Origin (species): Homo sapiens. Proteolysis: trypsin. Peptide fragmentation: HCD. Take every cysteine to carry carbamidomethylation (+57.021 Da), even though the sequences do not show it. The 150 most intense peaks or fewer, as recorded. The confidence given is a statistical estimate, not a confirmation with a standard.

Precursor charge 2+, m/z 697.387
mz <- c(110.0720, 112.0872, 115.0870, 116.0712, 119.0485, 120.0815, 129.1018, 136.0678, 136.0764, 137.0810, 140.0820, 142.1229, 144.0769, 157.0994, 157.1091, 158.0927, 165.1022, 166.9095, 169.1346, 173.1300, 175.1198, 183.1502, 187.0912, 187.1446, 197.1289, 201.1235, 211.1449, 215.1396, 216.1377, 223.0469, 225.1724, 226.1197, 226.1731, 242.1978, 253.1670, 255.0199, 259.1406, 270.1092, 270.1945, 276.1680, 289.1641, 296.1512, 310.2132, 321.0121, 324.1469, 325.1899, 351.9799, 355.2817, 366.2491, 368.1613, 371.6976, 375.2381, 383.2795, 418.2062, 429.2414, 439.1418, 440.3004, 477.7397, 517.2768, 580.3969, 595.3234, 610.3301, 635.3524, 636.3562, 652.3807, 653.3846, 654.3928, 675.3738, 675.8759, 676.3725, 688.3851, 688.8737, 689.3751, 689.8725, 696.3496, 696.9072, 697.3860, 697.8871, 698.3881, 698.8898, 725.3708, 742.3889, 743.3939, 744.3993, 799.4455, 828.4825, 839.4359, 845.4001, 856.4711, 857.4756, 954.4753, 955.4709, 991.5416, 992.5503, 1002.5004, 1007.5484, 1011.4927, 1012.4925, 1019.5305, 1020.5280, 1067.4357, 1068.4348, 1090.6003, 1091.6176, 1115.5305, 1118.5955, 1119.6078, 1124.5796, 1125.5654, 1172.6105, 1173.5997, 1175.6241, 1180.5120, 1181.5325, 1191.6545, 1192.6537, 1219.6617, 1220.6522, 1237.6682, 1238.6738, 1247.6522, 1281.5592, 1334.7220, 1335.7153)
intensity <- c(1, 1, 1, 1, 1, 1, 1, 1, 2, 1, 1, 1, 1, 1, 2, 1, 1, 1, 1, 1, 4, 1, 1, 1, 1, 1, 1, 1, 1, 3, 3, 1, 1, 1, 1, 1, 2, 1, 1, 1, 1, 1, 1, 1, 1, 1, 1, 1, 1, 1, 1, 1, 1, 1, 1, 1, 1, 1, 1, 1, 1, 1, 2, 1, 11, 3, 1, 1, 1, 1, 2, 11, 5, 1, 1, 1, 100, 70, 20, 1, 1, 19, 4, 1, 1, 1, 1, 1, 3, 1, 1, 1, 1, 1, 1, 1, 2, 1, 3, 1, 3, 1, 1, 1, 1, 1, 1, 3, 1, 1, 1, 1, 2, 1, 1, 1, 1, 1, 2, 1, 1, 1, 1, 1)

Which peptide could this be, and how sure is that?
{"RILGPDFGYVTR": "99%"}

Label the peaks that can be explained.
* 112.0872 = imm(R-17)
* 120.0815 = imm(F)
* 136.0764 = imm(Y)
* 137.0810 = imm(Y) isotope
* 157.1091 = y1-18
* 158.0927 = y1-17
* 173.1300 = int(VT-28)
* 175.1198 = y1
* 201.1235 = int(VT)
* 242.1978 = a2
* 253.1670 = b2-17
* 259.1406 = y2-17
* 270.1092 = int(GPD)
* 270.1945 = b2
* 276.1680 = y2
* 355.2817 = a3
* 366.2491 = b3-17
* 368.1613 = int(FGY)
* 371.6976 = y6^2
* 375.2381 = y3
* 383.2795 = b3
* 440.3004 = b4
* 477.7397 = y8^2
* 595.3234 = y5
* 610.3301 = b11^2
* 635.3524 = b6-17
* 636.3562 = b6-17 isotope
* 652.3807 = b6
* 653.3846 = b6 isotope
* 654.3928 = b6 2nd isotope
* 688.3851 = precursor-18^2
* 688.8737 = precursor-17^2
* 689.3751 = precursor-17^2 isotope
* 689.8725 = precursor-17^2 2nd isotope
* 697.3860 = precursor^2
* 697.8871 = precursor^2 isotope
* 698.3881 = precursor^2 2nd isotope
* 698.8898 = precursor^2 3rd isotope
* 725.3708 = y6-17
* 742.3889 = y6
* 743.3939 = y6 isotope
* 744.3993 = y6 2nd isotope
* 799.4455 = b7
* 828.4825 = a8
* 839.4359 = b8-17
* 856.4711 = b8
* 857.4756 = b8 isotope
* 954.4753 = y8
* 955.4709 = y8 isotope
* 991.5416 = a9
* 992.5503 = a9 isotope
* 1002.5004 = b9-17
* 1011.4927 = y9
* 1012.4925 = y9 isotope
* 1019.5305 = b9
* 1020.5280 = b9 isotope
* 1118.5955 = b10
* 1119.6078 = b10 isotope
* 1124.5796 = y10
* 1191.6545 = a11
* 1192.6537 = a11 isotope
* 1219.6617 = b11
* 1237.6682 = y11
* 1238.6738 = y11 isotope

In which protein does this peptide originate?
Protein-arginine deiminase type-1 (PADI1, Q9ULC6), residues 385 to 396; it is shared, with other genes numbering 1.